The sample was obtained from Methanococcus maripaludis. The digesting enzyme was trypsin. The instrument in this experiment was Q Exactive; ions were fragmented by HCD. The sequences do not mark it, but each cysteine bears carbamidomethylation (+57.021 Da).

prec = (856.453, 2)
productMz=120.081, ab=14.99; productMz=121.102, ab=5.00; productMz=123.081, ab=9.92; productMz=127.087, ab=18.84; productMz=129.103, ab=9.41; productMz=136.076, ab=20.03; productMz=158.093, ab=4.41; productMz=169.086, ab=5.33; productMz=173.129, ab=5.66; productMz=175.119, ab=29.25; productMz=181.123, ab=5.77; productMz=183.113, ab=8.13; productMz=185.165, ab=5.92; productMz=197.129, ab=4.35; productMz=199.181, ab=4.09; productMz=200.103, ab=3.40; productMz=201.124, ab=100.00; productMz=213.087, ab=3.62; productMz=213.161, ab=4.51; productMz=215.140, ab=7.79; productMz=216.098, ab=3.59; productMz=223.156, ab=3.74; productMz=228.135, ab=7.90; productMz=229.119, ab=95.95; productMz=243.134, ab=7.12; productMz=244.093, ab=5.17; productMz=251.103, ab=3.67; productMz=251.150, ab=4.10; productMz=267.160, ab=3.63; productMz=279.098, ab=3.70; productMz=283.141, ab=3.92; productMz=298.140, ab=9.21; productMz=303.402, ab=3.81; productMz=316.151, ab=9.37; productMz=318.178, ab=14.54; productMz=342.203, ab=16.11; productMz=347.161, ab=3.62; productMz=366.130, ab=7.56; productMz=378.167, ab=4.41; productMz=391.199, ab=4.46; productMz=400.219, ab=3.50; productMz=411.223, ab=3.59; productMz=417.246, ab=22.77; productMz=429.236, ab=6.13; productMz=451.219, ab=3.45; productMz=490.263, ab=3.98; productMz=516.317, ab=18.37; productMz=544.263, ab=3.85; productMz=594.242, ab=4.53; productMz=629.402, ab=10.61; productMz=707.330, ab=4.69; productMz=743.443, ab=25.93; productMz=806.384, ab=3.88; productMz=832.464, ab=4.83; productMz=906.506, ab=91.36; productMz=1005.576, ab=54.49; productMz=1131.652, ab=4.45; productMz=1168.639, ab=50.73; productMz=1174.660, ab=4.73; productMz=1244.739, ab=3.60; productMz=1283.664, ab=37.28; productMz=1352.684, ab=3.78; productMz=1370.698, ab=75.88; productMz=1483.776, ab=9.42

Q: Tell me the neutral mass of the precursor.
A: Mass (neutral) 1710.891 Da, computed as (m/z − 1.00728) × 2.

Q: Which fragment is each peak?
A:
175.12,y(1) +R
318.18,y(2) +E[Methyl]
417.25,y(3) +V
516.32,y(4) +V
629.40,y(5) +L
743.44,y(6) +N
906.51,y(7) +Y
1005.58,y(8) +V
1168.64,y(9) +Y
1283.66,y(10) +D
1370.70,y(11) +S
1483.78,y(12) +L
229.12,b(2) +DL
342.20,b(3) +L
429.24,b(4) +S
544.26,b(5) +D
707.33,b(6) +Y
158.09,y(1)-NH3
400.22,y(3)-NH3
1352.68,y(11)-H2O
411.22,b(4)-H2O
201.12,a(2)
185.17,internal-LV-CO
213.16,internal-LV
215.14,internal-VE[Methyl]-CO
228.14,internal-NL
243.13,internal-VE[Methyl]
251.10,internal-DY-CO
279.10,internal-DY
298.14,internal-LSD-H2O
316.15,internal-LSD
366.13,internal-SDY
378.17,internal-DYV
391.20,internal-YNL
136.08,Y immonium

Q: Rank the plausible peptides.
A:
* DLLSDYVYNLVVE[Methyl]R: fairly confident